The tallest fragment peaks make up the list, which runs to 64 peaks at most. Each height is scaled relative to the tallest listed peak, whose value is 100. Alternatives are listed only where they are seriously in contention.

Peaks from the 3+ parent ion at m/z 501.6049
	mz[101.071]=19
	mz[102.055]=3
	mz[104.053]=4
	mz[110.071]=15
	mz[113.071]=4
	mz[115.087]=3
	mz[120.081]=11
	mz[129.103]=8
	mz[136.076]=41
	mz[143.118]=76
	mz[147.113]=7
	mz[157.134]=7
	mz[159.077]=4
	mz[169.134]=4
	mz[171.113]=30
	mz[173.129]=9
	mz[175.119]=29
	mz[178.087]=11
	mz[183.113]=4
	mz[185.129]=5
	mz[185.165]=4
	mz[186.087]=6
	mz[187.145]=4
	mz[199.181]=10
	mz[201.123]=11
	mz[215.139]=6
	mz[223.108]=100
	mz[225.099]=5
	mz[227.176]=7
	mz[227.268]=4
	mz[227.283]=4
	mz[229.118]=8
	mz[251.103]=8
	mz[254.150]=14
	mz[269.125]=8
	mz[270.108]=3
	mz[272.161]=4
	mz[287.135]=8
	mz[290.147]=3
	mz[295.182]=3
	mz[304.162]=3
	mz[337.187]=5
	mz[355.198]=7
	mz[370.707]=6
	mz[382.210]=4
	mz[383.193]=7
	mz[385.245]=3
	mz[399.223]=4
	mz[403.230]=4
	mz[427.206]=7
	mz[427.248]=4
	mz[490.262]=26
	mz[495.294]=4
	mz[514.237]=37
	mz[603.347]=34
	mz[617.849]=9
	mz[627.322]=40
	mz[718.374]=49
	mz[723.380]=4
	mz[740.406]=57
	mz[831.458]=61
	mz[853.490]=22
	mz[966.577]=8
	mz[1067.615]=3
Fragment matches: 175.119 [y1] | 290.147 [y2] | 427.206 [y3] | 514.237 [y4] | 627.322 [y5] | 740.406 [y6] | 370.707 [y6(2+)] | 853.490 [y7] | 427.248 [y7(2+)] | 966.577 [y8] | 1067.615 [y9] | 251.103 [b2] | 723.380 [y6-17] | 617.849 [y11-18(2+)] | 223.108 [a2] | 159.077 [internal-GT] | 173.129 [internal-IS-28] | 183.113 [internal-IS-18] | 186.087 [internal-QG] | 187.145 [internal-TL-28] | 199.181 [internal-LI-28] | 201.123 [internal-IS] | 215.139 [internal-TL] | 225.099 [internal-SH] | 227.176 [internal-LI] | 254.150 [internal-GTL-18] | 269.125 [internal-QGT-18] | 272.161 [internal-GTL] | 287.135 [internal-QGT] | 385.245 [internal-GTLI] | 101.071 [Q immonium] | 110.071 [H immonium] | 136.076 [Y immonium]
Proposed sequence: SYQGTLILISHDR
ID confidence: 99%
Modifications: none | Elemental formula: C66H107N19O21 | Mass error: +2.6 ppm | Matched intensity: 56% | Backbone bonds with an ion: 10 of 12 | Precursor neutral mass: 1501.793 Da | Residues whose order the peaks leave open: S1-Y2, Q3-G4

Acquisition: The protein sample was treated with trypsin for digestion. The spectra were recorded with HCD fragmentation.